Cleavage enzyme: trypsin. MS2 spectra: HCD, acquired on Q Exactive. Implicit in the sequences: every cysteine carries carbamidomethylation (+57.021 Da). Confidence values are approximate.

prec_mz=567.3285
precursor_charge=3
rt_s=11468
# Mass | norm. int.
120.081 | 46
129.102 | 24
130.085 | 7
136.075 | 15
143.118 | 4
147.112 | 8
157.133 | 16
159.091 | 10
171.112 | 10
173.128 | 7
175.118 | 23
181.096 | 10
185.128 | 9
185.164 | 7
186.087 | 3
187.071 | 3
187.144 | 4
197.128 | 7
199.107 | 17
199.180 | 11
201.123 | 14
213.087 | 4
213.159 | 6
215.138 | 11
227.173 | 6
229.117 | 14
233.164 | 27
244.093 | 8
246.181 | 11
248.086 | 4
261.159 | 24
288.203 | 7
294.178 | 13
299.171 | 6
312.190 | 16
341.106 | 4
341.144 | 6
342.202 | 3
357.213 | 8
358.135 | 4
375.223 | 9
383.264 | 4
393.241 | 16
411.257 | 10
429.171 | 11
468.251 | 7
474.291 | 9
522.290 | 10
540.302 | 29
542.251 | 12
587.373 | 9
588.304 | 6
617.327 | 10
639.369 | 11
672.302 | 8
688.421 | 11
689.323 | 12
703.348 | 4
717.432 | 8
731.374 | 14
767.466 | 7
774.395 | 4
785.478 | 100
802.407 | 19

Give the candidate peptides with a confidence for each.
1. LFIDQNAIPTLVEVK (0.99)

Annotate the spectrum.
785.478 y7
120.081 imm. F
540.302 int(PTLVE)
233.164 a2
261.159 b2
129.102 y1-H2O
802.407 b7
199.107 int(PT)
393.241 y7^2+
157.133 int(AI-CO)
312.190 int(IPT)
201.123 int(ID-CO)
229.117 int(ID)
731.374 b6
294.178 int(IPT-H2O)
215.138 int(TL)
246.181 y2
639.369 int(PTLVEV)
429.171 int(DQNA)
688.421 y6
181.096 int(PT-H2O)
171.112 int(PT-CO)
617.327 b5
411.257 int(PTLV)
474.291 y4
185.128 int(AI)
587.373 y5
375.223 y3
244.093 int(DQ)
147.112 y1
357.213 y3-H2O
185.164 int(LV-CO)
130.085 y1-NH3
197.128 int(TL-H2O)
767.466 y7-H2O
299.171 int(NAI)
213.159 int(LV)
358.135 int(DQN)
187.144 int(TL-CO)
342.202 int(LVE)
186.087 int(NA)

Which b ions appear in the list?
b2, b5, b6 and b7.